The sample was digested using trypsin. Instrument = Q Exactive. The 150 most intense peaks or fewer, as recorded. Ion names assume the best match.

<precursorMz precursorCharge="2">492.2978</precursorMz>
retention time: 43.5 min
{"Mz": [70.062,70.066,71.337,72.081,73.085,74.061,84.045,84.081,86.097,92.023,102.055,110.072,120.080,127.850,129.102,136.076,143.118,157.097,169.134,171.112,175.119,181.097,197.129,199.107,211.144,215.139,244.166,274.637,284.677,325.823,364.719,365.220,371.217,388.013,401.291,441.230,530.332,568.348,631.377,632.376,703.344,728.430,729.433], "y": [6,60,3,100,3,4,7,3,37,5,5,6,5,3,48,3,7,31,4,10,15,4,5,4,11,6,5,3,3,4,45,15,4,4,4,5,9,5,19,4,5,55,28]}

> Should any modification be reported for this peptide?
No, none.

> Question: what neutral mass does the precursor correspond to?
Using (m/z − 1.00728) × 2, the mass is 982.581 Da.

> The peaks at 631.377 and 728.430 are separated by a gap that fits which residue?
A gap of 97.053 fits proline (P), residue mass 97.053.

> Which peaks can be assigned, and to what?
y1 = 175.119; y3 = 401.291; y4 = 530.332; y5 = 631.377; y6 = 728.430; y6++ = 364.719; b2 = 157.097; a2 = 129.102; VP-CO internal = 169.134; PT-CO internal = 171.112; PT-H2O internal = 181.097; VP internal = 197.129; PT internal = 199.107; imm P = 70.066; imm V = 72.081; imm T = 74.061; imm E-H2O = 84.045; imm L/I = 86.097; imm E = 102.055; imm V isotope = 73.085; y6++ isotope = 365.220; y5 isotope = 632.376; y6 isotope = 729.433

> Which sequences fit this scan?
GVVPTELLR, probability 0.99

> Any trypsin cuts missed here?
No site was missed.

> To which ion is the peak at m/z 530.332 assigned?
That peak, m/z 530.332, is y4: the last 4 residues (ELLR), charge 1+.

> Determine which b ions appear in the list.
b2.

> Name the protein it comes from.
NSFL1 cofactor p47-like (LOC103505114, A0A1S4E6C4), residues 115 to 123.